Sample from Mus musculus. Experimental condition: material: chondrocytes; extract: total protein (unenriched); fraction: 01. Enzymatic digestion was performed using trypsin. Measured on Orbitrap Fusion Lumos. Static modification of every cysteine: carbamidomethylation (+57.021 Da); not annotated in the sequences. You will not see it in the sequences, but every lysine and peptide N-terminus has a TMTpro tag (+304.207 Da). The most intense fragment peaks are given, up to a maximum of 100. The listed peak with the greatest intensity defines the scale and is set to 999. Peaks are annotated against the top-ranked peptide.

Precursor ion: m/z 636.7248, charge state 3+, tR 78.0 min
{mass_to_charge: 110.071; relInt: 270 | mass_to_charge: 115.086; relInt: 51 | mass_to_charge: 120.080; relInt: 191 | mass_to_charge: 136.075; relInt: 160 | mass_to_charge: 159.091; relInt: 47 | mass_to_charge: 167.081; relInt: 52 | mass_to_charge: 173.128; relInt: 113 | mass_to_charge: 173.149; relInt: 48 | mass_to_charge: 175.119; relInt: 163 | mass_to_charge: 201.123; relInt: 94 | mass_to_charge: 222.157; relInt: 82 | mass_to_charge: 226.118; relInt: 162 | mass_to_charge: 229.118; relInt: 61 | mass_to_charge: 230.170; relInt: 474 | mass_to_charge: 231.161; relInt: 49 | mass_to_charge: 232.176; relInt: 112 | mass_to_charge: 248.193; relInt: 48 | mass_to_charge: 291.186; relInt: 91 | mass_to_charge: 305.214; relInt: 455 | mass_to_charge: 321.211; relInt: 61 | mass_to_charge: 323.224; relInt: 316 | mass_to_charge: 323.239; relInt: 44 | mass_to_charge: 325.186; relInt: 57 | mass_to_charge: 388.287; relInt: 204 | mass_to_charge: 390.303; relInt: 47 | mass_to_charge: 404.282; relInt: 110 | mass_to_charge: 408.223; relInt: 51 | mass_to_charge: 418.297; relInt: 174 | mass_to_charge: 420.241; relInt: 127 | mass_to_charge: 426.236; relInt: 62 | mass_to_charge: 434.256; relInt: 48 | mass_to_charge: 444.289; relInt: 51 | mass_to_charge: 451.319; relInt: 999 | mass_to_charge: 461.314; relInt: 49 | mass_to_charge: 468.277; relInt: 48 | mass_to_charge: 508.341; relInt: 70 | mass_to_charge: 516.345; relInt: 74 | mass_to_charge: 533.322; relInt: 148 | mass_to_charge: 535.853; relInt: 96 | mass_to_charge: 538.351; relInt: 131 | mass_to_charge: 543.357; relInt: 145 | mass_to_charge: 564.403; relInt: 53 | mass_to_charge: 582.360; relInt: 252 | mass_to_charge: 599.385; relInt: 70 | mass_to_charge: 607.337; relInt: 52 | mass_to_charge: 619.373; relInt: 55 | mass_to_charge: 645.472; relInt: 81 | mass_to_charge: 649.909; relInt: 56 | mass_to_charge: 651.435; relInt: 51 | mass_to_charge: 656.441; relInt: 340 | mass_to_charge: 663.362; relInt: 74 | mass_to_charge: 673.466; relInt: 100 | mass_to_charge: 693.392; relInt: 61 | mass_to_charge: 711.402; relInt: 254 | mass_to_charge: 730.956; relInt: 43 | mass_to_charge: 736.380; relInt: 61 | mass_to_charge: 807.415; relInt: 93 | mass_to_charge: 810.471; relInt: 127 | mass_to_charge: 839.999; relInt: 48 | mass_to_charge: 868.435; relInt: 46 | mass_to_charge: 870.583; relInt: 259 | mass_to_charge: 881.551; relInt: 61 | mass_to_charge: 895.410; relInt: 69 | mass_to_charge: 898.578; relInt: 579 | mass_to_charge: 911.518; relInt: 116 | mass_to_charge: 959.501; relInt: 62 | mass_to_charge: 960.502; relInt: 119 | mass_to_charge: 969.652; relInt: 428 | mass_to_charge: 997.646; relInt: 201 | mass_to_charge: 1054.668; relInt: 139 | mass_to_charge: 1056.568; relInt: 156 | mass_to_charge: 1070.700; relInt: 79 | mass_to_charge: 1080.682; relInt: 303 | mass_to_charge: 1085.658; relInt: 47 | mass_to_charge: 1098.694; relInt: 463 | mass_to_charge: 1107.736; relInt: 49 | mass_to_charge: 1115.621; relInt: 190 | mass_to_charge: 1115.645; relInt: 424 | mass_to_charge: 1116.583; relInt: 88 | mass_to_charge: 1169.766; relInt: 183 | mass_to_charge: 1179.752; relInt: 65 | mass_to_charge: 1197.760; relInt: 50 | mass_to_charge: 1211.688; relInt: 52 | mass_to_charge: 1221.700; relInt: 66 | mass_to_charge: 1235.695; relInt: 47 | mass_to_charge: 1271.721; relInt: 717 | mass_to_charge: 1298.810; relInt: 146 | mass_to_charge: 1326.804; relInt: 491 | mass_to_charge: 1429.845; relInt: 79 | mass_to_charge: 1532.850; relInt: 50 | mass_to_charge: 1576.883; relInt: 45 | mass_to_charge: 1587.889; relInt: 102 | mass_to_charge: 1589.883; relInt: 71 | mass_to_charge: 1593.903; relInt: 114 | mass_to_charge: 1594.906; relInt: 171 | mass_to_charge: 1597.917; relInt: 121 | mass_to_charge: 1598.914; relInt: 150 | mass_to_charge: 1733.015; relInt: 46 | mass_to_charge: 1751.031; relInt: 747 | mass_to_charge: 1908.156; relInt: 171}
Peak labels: y1 (451.319), y2 (582.360), y3 (711.402), y4 (810.471), y5 (911.518), y8 (1235.695), b1 (461.314), b1++ (231.161), b3 (673.466), b5 (898.578), b6 (997.646), b7 (1098.694), b8 (1197.760), b8++ (599.385), b9 (1326.804), y3-H2O (693.392), y10-H2O (1429.845), b2-NH3 (543.357), b3-NH3 (656.441), b5-NH3 (881.551), b7-H2O (1080.682), b8-H2O (1179.752), a3 (645.472), a5 (870.583), a6 (969.652), a7 (1070.700), a8 (1169.766), a9 (1298.810), parent (1908.156), internal PQV (325.186), internal PQVT (426.236), cleaved tag (305.214)
Plausible peptides:
1. RVIPQVTVEMK	99%
Formula: C73[13C]14H152N18[15N]4O22S
Error: +0.1 ppm
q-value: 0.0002
Stretches of unproven order: V2-I3, P4-Q5